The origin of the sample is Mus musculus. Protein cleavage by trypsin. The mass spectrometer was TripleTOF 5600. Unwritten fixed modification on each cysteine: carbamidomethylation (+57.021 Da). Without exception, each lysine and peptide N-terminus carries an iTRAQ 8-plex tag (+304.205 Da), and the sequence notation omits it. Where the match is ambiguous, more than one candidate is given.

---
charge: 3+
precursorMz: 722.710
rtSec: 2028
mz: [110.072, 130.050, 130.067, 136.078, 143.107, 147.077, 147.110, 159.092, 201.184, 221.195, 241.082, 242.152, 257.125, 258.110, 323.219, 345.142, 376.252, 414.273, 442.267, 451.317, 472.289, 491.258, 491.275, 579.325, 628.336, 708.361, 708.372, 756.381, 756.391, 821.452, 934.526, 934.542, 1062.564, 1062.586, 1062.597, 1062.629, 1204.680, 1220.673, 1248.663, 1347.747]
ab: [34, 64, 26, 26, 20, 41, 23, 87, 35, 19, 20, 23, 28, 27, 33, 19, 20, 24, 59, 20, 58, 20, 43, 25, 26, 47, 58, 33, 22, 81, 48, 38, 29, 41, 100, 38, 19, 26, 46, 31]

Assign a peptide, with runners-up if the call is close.
* HHEILQWVLQTDSQQ 0.99

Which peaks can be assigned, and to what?
1062.597 → b6
159.092 → imm. W
821.452 → b4
130.050 → y1-NH3
442.267 → b1
708.372 → b3
1248.663 → b7
147.077 → y1
934.542 → b5
110.072 → imm. H
1347.747 → b8
257.125 → y2-H2O
258.110 → y2-NH3
1220.673 → a7
579.325 → b2
414.273 → a1
242.152 → int. LQ
345.142 → y3-NH3